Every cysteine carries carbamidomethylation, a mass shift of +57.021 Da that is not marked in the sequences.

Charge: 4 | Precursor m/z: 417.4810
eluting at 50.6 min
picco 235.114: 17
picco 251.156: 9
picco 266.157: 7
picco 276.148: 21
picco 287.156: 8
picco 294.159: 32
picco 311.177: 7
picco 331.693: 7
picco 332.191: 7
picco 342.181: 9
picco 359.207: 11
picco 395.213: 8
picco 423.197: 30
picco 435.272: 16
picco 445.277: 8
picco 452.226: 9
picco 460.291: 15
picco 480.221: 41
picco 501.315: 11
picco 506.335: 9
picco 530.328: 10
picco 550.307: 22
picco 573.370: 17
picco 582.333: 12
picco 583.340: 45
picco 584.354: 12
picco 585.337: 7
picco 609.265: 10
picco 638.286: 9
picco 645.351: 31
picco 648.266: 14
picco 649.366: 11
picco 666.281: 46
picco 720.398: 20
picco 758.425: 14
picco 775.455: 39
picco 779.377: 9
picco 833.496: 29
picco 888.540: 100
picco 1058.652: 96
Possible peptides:
  HGVEGEGIILFRPSR [high]
Modified residues: none | Calculated mass: 1665.8951 Da | Mass error: -0.1 ppm | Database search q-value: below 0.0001 | Measured neutral mass: 1665.895 Da | Order not shown by the fragments: H1-V3, F11-R12, P13-R15
Fragment assignments: 359.207 = y3, 331.693 = y5++, 775.455 = y6, 888.540 = y7, 501.315 = y8++, 1058.652 = y9, 294.159 = b3, 423.197 = b4, 480.221 = b5, 609.265 = b6, 666.281 = b7, 779.377 = b8, 342.181 = y3-NH3, 645.351 = y5-NH3, 758.425 = y6-NH3, 585.337 = y10-H2O++, 276.148 = b3-H2O, 648.266 = b7-H2O, 266.157 = a3, 452.226 = a5, 638.286 = a7

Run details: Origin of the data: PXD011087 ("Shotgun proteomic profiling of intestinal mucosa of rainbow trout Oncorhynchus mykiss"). Taxon: Oncorhynchus mykiss. The sample: material: posterior intestinal mucosa; treatment: Yersinia ruckeri biotype 2 (A7959-11) bath exposure; time: 3 days post exposure; extract: FASP tryptic digest. Proteins were subjected to digestion with trypsin. Instrument = TripleTOF 5600.